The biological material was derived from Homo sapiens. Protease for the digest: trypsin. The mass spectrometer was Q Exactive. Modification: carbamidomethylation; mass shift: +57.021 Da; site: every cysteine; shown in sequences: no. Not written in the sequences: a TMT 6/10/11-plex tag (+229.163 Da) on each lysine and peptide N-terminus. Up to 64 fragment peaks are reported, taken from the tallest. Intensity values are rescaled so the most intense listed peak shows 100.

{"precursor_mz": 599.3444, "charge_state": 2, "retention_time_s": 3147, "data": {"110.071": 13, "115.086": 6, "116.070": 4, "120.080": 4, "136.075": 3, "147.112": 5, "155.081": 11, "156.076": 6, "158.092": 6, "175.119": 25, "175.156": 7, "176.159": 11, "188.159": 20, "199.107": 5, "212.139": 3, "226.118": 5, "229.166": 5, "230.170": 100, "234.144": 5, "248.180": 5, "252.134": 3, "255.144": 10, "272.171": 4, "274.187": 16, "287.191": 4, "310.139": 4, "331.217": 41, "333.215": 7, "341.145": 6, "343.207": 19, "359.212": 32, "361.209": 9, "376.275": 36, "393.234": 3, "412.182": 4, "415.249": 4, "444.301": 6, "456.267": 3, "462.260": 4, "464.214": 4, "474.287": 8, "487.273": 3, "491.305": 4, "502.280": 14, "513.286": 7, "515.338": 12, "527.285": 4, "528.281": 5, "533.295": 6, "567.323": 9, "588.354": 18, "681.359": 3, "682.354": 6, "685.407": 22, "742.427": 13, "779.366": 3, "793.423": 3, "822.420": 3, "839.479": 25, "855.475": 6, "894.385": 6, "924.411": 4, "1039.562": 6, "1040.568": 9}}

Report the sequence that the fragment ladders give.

The 2+ precursor ion, m/z 599.3444, has neutral mass 1196.674 Da.

y ladder, read from the C-terminal end, beginning with water plus a proton (19.018):
y1 376.275: +357.257 = K(+229.16)
y2 491.305: +115.030 = D
y3 588.354: +97.049 = P
y4 685.407: +97.053 = P
y5 742.427: +57.020 = G
y6 839.479: +97.052 = P
Spacing between the final y ion and MH+: 358.20 = E with the terminal +229.16

b ladder, read from the N-terminal end, beginning with a proton (1.007):
b1 359.212: +358.205 = E with the terminal +229.16
b2 456.267: +97.055 = P
b3 513.286: +57.019 = G
b(n) 822.420: +309.134 = a gap that this step does not resolve
From the last b ion to the whole peptide (MH+, less water): 357.25 = K(+229.16)

Matched to EPGPPDK, 1196.681 Da calc.

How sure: 0.90
What each peak is:
376.275 y1
491.305 y2
588.354 y3
685.407 y4
343.207 y4^2
742.427 y5
839.479 y6
359.212 b1
456.267 b2
513.286 b3
822.420 b6
331.217 a1
252.134 int PGP
310.139 int PPD
464.214 int PGPPD
230.170 tag ion